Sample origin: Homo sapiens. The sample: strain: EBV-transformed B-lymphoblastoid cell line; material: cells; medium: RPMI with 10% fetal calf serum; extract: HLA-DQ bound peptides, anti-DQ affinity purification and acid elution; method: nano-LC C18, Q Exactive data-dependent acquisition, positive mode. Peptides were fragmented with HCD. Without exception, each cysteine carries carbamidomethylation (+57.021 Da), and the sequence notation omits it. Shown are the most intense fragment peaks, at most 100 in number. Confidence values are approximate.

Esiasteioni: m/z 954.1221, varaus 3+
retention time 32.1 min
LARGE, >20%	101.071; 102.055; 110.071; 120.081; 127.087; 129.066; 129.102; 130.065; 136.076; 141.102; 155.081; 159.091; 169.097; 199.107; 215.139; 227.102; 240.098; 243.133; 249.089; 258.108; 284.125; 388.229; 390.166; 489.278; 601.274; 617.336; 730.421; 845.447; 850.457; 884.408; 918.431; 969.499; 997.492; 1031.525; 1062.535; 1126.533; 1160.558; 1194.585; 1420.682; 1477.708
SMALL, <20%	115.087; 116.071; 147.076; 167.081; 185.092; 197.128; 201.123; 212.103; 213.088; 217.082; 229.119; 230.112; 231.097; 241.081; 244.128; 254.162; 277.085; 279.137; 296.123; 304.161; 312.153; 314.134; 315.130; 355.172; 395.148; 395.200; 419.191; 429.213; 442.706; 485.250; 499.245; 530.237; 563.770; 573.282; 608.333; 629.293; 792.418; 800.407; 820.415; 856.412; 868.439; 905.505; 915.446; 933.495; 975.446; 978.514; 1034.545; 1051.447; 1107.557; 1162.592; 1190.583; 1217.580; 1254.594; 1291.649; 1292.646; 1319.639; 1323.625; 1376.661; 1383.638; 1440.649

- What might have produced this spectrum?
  {"M(ox)EPRAPWIEQEGPEYWDLQTRNV": 0.99}

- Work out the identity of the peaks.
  {"Imm-Q": 101.071, "Imm-E": 102.055, "internal-GP-CO": 127.087, "Imm-Y": 136.076, "internal-AP-CO": 141.102, "internal-GP": 155.081, "Imm-W": 159.091, "internal-AP": 169.097, "internal-EP-CO": 199.107, "internal-DL-CO": 201.123, "internal-QT-H2O": 212.103, "b2-CH4SO+": 213.088, "internal-IE-CO": 215.139, "internal-EP": 227.102, "internal-DL": 229.119, "internal-QT": 230.112, "internal-EQ-H2O": 240.098, "internal-IE": 243.133, "a2+": 249.089, "internal-PR": 254.162, "internal-EQ": 258.108, "b2+": 277.085, "internal-EGP": 284.125, "internal-QEG": 315.130, "y3+": 388.229, "internal-PEY": 390.166, "internal-WIE": 429.213, "b7++": 442.706, "y4+": 489.278, "b8++": 499.245, "b4+": 530.237, "b9++": 563.770, "a5+": 573.282, "b5+": 601.274, "internal-PRAPW": 608.333, "y5+": 617.336, "y6+": 730.421, "y7+": 845.447, "a7+": 856.412, "b7+": 884.408, "b8-CH4SO+": 933.495, "a8+": 969.499, "b8+": 997.492, "y8+": 1031.525, "b9-CH4SO+": 1062.535, "b9+": 1126.533, "y9+": 1194.585, "b10+": 1254.594, "y21++": 1292.646, "b11-CH4SO+": 1319.639, "y10+": 1323.625, "b12-CH4SO+": 1376.661, "b11+": 1383.638, "y11+": 1420.682, "b12+": 1440.649, "y12+": 1477.708}

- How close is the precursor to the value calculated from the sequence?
  The m/z calculates to 954.1168, so the error is +5.5 ppm.

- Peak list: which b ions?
  b2, b4, b5, b7, b8, b9, b10, b11 and b12.

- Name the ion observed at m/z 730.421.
  The peak at m/z 730.421 is assigned to y6+, which represents the last 6 residues (LQTRNV), charge 1+.